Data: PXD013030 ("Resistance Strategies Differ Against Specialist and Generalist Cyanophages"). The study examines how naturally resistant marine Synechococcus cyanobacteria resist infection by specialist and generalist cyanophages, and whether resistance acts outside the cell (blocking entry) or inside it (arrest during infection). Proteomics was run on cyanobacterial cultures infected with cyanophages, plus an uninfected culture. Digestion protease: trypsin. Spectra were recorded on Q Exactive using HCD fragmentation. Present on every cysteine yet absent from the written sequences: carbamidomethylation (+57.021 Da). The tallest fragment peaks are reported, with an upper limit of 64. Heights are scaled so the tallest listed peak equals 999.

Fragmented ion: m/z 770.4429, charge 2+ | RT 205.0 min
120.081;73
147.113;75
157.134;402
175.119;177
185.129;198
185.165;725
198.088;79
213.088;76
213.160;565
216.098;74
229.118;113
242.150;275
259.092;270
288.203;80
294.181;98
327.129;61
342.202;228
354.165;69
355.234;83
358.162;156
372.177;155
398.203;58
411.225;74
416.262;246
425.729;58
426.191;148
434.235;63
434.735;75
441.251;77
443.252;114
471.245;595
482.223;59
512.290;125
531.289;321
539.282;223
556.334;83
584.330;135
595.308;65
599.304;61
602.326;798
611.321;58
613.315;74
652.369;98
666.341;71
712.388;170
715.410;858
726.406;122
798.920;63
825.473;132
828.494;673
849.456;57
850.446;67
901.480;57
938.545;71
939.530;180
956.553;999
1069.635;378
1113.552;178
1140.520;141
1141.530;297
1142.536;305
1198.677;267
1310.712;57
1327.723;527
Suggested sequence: IVEEIQLLADQLR (99%)
Modified residues: none
Formula: C68H118N18O22
Precursor mass error: +2.9 ppm
Intensity explained: 75%
Measured neutral mass: 1538.871 Da
Explained peaks: [(175.119, "y1"), (288.203, "y2"), (416.262, "y3"), (531.289, "y4"), (602.326, "y5"), (715.410, "y6"), (828.494, "y7"), (956.553, "y8"), (1069.635, "y9"), (1198.677, "y10"), (1327.723, "y11"), (213.160, "b2"), (342.202, "b3"), (471.245, "b4"), (584.330, "b5"), (712.388, "b6"), (825.473, "b7"), (939.530, "y8-NH3"), (185.165, "a2"), (443.252, "a4"), (556.334, "a5"), (157.134, "int(LA-CO)"), (185.129, "int(LA)"), (229.118, "int(VE)"), (242.150, "int(IQ)"), (259.092, "int(EE)"), (354.165, "int(EEI-H2O)"), (355.234, "int(IQL)"), (358.162, "int(VEE)"), (372.177, "int(EEI)")]